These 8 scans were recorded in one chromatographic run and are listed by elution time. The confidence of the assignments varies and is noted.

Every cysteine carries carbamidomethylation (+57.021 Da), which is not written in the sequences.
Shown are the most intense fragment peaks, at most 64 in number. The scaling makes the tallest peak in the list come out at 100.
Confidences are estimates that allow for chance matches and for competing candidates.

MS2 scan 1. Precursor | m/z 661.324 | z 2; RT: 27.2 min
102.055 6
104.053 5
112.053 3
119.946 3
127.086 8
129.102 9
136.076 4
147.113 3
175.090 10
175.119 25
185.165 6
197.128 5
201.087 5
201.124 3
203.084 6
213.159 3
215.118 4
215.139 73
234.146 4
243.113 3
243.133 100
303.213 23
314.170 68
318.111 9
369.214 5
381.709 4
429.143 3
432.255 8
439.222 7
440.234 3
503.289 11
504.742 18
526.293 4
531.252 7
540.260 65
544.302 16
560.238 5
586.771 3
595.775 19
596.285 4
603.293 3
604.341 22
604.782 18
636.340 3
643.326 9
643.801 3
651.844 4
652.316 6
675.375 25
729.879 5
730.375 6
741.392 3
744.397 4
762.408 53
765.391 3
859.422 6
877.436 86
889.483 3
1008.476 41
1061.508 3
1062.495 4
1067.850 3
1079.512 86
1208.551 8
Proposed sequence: LEAMDSATAEKR (confidence 0.99)
Modified residues: none
Molecular formula: C53H92N16O21S
Theoretical neutral mass: 1320.6344 Da
Order not fixed by the main ion series: none
Peak assignments:
102.055 6 Imm-E
104.053 5 Imm-M
112.053 3 ?
119.946 3 ?
127.086 8 ?
129.102 9 ?
136.076 4 ?
147.113 3 ?
175.090 10 internal AM-CO
175.119 25 y(1)+
185.165 6 ?
197.128 5 ?
201.087 5 internal EA
201.124 3 ?
203.084 6 internal AM
213.159 3 ?
215.118 4 ?
215.139 73 a(2)+
234.146 4 ?
243.113 3 ?
243.133 100 b(2)+
303.213 23 y(2)+
314.170 68 b(3)+
318.111 9 internal AMD
369.214 5 ?
381.709 4 y(7)++
429.143 3 ?
432.255 8 y(3)+
439.222 7 y(8)++
440.234 3 ?
503.289 11 y(4)+
504.742 18 y(9)++
526.293 4 ?
531.252 7 y(10)-H2O++
540.260 65 y(10)++
544.302 16 ?
560.238 5 b(5)+
586.771 3 ?
595.775 19 y(11)-H2O++
596.285 4 ?
603.293 3 ?
604.341 22 y(5)+
604.782 18 y(11)++
636.340 3 ?
643.326 9 ?
643.801 3 ?
651.844 4 ?
652.316 6 parent-H2O++
675.375 25 y(6)+
729.879 5 ?
730.375 6 ?
741.392 3 ?
744.397 4 y(7)-H2O+
762.408 53 y(7)+
765.391 3 ?
859.422 6 y(8)-H2O+
877.436 86 y(8)+
889.483 3 ?
1008.476 41 y(9)+
1061.508 3 y(10)-H2O+
1062.495 4 y(10)-NH3+
1067.850 3 ?
1079.512 86 y(10)+
1208.551 8 y(11)+

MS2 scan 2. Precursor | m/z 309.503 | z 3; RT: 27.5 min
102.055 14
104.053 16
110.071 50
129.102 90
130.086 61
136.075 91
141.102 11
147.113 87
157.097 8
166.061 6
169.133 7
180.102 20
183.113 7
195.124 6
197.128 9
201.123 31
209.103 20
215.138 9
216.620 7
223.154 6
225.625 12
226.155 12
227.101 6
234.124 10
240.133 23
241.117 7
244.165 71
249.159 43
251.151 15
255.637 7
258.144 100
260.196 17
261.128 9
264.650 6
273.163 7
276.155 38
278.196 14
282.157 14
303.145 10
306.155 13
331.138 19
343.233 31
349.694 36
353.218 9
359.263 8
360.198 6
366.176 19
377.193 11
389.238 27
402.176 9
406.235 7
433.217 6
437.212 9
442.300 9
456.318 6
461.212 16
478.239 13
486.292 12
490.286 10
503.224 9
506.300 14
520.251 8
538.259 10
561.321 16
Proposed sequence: DLHATLEK (confidence 0.99)
Modified residues: none
Molecular formula: C40H67N11O14
Theoretical neutral mass: 925.4869 Da
Order not fixed by the main ion series: none
Peak assignments:
102.055 14 Imm-E
104.053 16 ?
110.071 50 Imm-H
129.102 90 y(1)-H2O+
130.086 61 y(1)-NH3+
136.075 91 ?
141.102 11 ?
147.113 87 y(1)+
157.097 8 ?
166.061 6 ?
169.133 7 ?
180.102 20 ?
183.113 7 ?
195.124 6 y(3)++
197.128 9 ?
201.123 31 a(2)+
209.103 20 ?
215.138 9 ?
216.620 7 ?
223.154 6 ?
225.625 12 ?
226.155 12 ?
227.101 6 ?
234.124 10 ?
240.133 23 ?
241.117 7 ?
244.165 71 ?
249.159 43 ?
251.151 15 ?
255.637 7 ?
258.144 100 y(2)-H2O+
260.196 17 ?
261.128 9 ?
264.650 6 ?
273.163 7 ?
276.155 38 y(2)+
278.196 14 ?
282.157 14 ?
303.145 10 ?
306.155 13 ?
331.138 19 ?
343.233 31 ?
349.694 36 y(6)++
353.218 9 ?
359.263 8 ?
360.198 6 ?
366.176 19 b(3)+
377.193 11 ?
389.238 27 y(3)+
402.176 9 ?
406.235 7 y(7)++
433.217 6 ?
437.212 9 b(4)+
442.300 9 ?
456.318 6 ?
461.212 16 ?
478.239 13 ?
486.292 12 ?
490.286 10 y(4)+
503.224 9 ?
506.300 14 ?
520.251 8 b(5)-H2O+
538.259 10 b(5)+
561.321 16 y(5)+

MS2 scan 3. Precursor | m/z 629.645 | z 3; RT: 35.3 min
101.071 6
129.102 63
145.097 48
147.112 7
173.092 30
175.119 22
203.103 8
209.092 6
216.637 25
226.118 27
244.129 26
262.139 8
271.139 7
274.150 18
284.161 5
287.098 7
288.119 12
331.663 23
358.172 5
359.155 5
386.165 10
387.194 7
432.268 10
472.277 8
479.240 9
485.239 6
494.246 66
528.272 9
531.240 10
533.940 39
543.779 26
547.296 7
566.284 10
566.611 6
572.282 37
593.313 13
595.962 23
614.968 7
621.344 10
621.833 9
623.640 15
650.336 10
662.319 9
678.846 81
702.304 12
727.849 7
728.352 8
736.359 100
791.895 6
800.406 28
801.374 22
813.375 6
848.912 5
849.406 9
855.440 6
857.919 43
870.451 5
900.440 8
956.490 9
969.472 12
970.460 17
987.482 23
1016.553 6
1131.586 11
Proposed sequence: TADKDGNVVPLDDDTRR (confidence 0.99)
Modified residues: none
Molecular formula: C76H127N25O31
Theoretical neutral mass: 1885.9130 Da
Order not fixed by the main ion series: P10-D12, T15-R16
Peak assignments:
101.071 6 ?
129.102 63 ?
145.097 48 a(2)+
147.112 7 ?
173.092 30 b(2)+
175.119 22 y(1)+
203.103 8 ?
209.092 6 ?
216.637 25 y(3)++
226.118 27 ?
244.129 26 internal DK
262.139 8 ?
271.139 7 internal GNV
274.150 18 y(4)++
284.161 5 ?
287.098 7 internal DGN
288.119 12 b(3)+
331.663 23 y(5)++
358.172 5 ?
359.155 5 internal DKD
386.165 10 internal DGNV
387.194 7 ?
432.268 10 y(3)+
472.277 8 ?
479.240 9 ?
485.239 6 y(8)-H2O++
494.246 66 y(8)++
528.272 9 ?
531.240 10 b(5)+
533.940 39 y(14)+++
543.779 26 y(9)++
547.296 7 y(4)+
566.284 10 ?
566.611 6 ?
572.282 37 y(15)+++
593.313 13 y(10)++
595.962 23 y(16)+++
614.968 7 ?
621.344 10 ?
621.833 9 ?
623.640 15 parent-H2O+++
650.336 10 y(11)++
662.319 9 y(5)+
678.846 81 y(12)++
702.304 12 b(7)+
727.849 7 y(13)-NH3++
728.352 8 y(13)-NH3++ iso1
736.359 100 y(13)++
791.895 6 y(14)-NH3++
800.406 28 y(14)++
801.374 22 b(8)+
813.375 6 ?
848.912 5 y(15)-H2O++
849.406 9 y(15)-NH3++
855.440 6 ?
857.919 43 y(15)++
870.451 5 ?
900.440 8 b(9)+
956.490 9 ?
969.472 12 y(8)-H2O+
970.460 17 y(8)-NH3+
987.482 23 y(8)+
1016.553 6 ?
1131.586 11 ?

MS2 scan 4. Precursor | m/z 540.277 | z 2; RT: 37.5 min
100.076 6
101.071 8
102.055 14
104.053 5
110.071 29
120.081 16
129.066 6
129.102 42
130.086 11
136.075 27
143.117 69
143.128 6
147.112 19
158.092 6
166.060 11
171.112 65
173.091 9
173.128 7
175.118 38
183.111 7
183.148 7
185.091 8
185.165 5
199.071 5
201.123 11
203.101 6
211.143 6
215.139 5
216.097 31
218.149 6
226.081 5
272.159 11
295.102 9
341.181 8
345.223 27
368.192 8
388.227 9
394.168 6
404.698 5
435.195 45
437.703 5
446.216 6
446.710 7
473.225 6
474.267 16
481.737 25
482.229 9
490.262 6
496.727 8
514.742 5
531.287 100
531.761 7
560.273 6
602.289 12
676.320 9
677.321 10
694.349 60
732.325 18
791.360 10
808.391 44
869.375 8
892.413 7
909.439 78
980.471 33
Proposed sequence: VATNYGEGLR (confidence 0.99)
Modified residues: none
Molecular formula: C46H74N14O16
Theoretical neutral mass: 1078.5407 Da
Order not fixed by the main ion series: G8-L9
Peak assignments:
100.076 6 ?
101.071 8 ?
102.055 14 Imm-E
104.053 5 ?
110.071 29 ?
120.081 16 ?
129.066 6 ?
129.102 42 ?
130.086 11 ?
136.075 27 Imm-Y
143.117 69 a(2)+
143.128 6 ?
147.112 19 ?
158.092 6 y(1)-NH3+
166.060 11 ?
171.112 65 b(2)+
173.091 9 internal AT
173.128 7 ?
175.118 38 y(1)+
183.111 7 ?
183.148 7 ?
185.091 8 ?
185.165 5 ?
199.071 5 ?
201.123 11 ?
203.101 6 ?
211.143 6 ?
215.139 5 ?
216.097 31 internal TN
218.149 6 ?
226.081 5 ?
272.159 11 b(3)+
295.102 9 ?
341.181 8 ?
345.223 27 y(3)+
368.192 8 b(4)-H2O+
388.227 9 ?
394.168 6 ?
404.698 5 y(7)++
435.195 45 ?
437.703 5 ?
446.216 6 y(8)-H2O++
446.710 7 y(8)-NH3++
473.225 6 ?
474.267 16 y(4)+
481.737 25 y(9)-H2O++
482.229 9 y(9)-NH3++
490.262 6 ?
496.727 8 ?
514.742 5 ?
531.287 100 y(5)+
531.761 7 parent-NH3++
560.273 6 ?
602.289 12 ?
676.320 9 ?
677.321 10 y(6)-NH3+
694.349 60 y(6)+
732.325 18 ?
791.360 10 y(7)-NH3+
808.391 44 y(7)+
869.375 8 ?
892.413 7 y(8)-NH3+
909.439 78 y(8)+
980.471 33 y(9)+

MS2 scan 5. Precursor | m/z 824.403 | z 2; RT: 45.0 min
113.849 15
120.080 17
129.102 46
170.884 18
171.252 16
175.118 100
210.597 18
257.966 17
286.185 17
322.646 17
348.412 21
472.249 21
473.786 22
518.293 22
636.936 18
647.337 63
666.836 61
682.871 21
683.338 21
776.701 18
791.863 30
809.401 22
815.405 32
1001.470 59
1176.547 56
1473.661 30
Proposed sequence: SVERPVMSDETIER (confidence 0.90)
Modified residues: none
Molecular formula: C67H114N20O26S
Theoretical neutral mass: 1646.7934 Da
Order not fixed by the main ion series: S1-E3, P5-D9, T11-E13
Peak assignments:
113.849 15 ?
120.080 17 ?
129.102 46 ?
170.884 18 ?
171.252 16 ?
175.118 100 y(1)+
210.597 18 ?
257.966 17 ?
286.185 17 ?
322.646 17 ?
348.412 21 ?
472.249 21 b(4)+
473.786 22 ?
518.293 22 y(4)+
636.936 18 ?
647.337 63 y(5)+
666.836 61 y(11)++
682.871 21 ?
683.338 21 ?
776.701 18 ?
791.863 30 ?
809.401 22 ?
815.405 32 parent-H2O++
1001.470 59 b(9)+
1176.547 56 y(10)+
1473.661 30 b(13)+

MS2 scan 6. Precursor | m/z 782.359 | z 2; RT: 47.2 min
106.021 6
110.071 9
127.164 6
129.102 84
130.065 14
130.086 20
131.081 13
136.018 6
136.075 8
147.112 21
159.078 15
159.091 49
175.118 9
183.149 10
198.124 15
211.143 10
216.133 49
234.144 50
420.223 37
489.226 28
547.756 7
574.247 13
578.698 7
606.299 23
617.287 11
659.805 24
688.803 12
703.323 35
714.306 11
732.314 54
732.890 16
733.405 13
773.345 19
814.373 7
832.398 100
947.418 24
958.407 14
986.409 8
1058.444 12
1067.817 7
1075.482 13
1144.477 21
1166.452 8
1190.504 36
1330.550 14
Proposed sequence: SASKDQDPEWWSK (confidence 0.99)
Modified residues: none
Molecular formula: C69H98N18O24
Theoretical neutral mass: 1562.7001 Da
Order not fixed by the main ion series: S1-A2, P8-E9
Peak assignments:
106.021 6 ?
110.071 9 ?
127.164 6 ?
129.102 84 y(1)-H2O+
130.065 14 ?
130.086 20 y(1)-NH3+
131.081 13 a(2)+
136.018 6 ?
136.075 8 ?
147.112 21 y(1)+
159.078 15 b(2)+
159.091 49 Imm-W
175.118 9 ?
183.149 10 ?
198.124 15 ?
211.143 10 ?
216.133 49 y(2)-H2O+
234.144 50 y(2)+
420.223 37 y(3)+
489.226 28 b(5)+
547.756 7 ?
574.247 13 ?
578.698 7 ?
606.299 23 y(4)+
617.287 11 b(6)+
659.805 24 y(10)++
688.803 12 ?
703.323 35 y(11)++
714.306 11 b(7)-H2O+
732.314 54 b(7)+
732.890 16 ?
733.405 13 ?
773.345 19 parent-H2O++
814.373 7 y(6)-H2O+
832.398 100 y(6)+
947.418 24 y(7)+
958.407 14 b(9)+
986.409 8 ?
1058.444 12 y(8)-NH3+
1067.817 7 ?
1075.482 13 y(8)+
1144.477 21 b(10)+
1166.452 8 ?
1190.504 36 y(9)+
1330.550 14 b(11)+

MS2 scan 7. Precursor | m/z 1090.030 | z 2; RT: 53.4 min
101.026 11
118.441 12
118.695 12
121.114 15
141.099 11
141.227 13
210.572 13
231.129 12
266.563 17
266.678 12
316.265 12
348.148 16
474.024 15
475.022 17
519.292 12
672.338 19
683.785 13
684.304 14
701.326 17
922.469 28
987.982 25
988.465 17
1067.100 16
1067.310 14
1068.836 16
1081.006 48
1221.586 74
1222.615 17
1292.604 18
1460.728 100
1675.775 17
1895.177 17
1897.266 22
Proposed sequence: FGPTTGGTPAAPSDHLAGSNAPR (confidence 0.60)
Peak assignments:
101.026 11 ?
118.441 12 ?
118.695 12 ?
121.114 15 ?
141.099 11 ?
141.227 13 ?
210.572 13 ?
231.129 12 ?
266.563 17 ?
266.678 12 ?
316.265 12 ?
348.148 16 ?
474.024 15 ?
475.022 17 ?
519.292 12 ?
672.338 19 y(7)+
683.785 13 ?
684.304 14 ?
701.326 17 b(8)-H2O+
922.469 28 y(9)+
987.982 25 y(21)++
988.465 17 ?
1067.100 16 ?
1067.310 14 ?
1068.836 16 ?
1081.006 48 parent-H2O++
1221.586 74 y(12)+
1222.615 17 ?
1292.604 18 y(13)+
1460.728 100 y(15)+
1675.775 17 y(18)+
1895.177 17 ?
1897.266 22 ?

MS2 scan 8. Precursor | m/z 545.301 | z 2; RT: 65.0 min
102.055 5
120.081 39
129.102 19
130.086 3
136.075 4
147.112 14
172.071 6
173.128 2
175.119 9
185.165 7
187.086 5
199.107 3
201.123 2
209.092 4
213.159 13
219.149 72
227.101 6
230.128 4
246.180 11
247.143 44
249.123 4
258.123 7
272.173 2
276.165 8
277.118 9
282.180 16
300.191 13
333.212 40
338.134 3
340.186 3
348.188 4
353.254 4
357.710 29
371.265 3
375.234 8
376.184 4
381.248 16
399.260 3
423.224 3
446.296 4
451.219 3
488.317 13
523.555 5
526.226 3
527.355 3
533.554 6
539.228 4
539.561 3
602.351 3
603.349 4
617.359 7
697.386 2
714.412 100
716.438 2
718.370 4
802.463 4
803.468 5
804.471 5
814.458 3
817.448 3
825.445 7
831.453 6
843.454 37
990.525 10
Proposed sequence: VFEPELVTR (confidence 0.99)
Modified residues: none
Molecular formula: C50H80N12O15
Theoretical neutral mass: 1088.5866 Da
Order not fixed by the main ion series: none
Peak assignments:
102.055 5 Imm-E
120.081 39 Imm-F
129.102 19 ?
130.086 3 ?
136.075 4 ?
147.112 14 ?
172.071 6 ?
173.128 2 internal VT-CO
175.119 9 y(1)+
185.165 7 internal LV-CO
187.086 5 ?
199.107 3 internal EP-CO
201.123 2 internal VT
209.092 4 internal EP-H2O
213.159 13 internal LV
219.149 72 a(2)+
227.101 6 internal EP
230.128 4 ?
246.180 11 ?
247.143 44 b(2)+
249.123 4 internal FE-CO
258.123 7 ?
272.173 2 ?
276.165 8 y(2)+
277.118 9 internal FE
282.180 16 ?
300.191 13 ?
333.212 40 ?
338.134 3 ?
340.186 3 internal PEL
348.188 4 a(3)+
353.254 4 ?
357.710 29 y(6)++
371.265 3 ?
375.234 8 y(3)+
376.184 4 b(3)+
381.248 16 ?
399.260 3 ?
423.224 3 ?
446.296 4 ?
451.219 3 ?
488.317 13 y(4)+
523.555 5 ?
526.226 3 ?
527.355 3 ?
533.554 6 ?
539.228 4 ?
539.561 3 ?
602.351 3 ?
603.349 4 ?
617.359 7 y(5)+
697.386 2 y(6)-NH3+
714.412 100 y(6)+
716.438 2 ?
718.370 4 ?
802.463 4 ?
803.468 5 ?
804.471 5 ?
814.458 3 ?
817.448 3 ?
825.445 7 y(7)-H2O+
831.453 6 ?
843.454 37 y(7)+
990.525 10 y(8)+

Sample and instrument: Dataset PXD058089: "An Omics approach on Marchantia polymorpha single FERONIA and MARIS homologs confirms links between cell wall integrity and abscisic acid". The biological material was derived from Marchantia polymorpha. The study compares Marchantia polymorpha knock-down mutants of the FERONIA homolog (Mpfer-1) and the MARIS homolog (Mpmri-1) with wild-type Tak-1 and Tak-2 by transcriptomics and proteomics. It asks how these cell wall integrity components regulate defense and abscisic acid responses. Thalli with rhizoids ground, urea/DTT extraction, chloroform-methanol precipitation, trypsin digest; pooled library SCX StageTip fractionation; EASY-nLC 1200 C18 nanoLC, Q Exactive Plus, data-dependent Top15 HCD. Experimental condition: run type: fraction series; material: thallus with rhizoids; pooled conditions: Tak-1, Tak-2, Mpfer-1, Mpmri-1; extract: strong cation exchange fractionation; fraction: SCX fraction 7. Proteins were proteolysed with trypsin. The measurements used Q Exactive Plus as the mass spectrometer and HCD for fragmentation.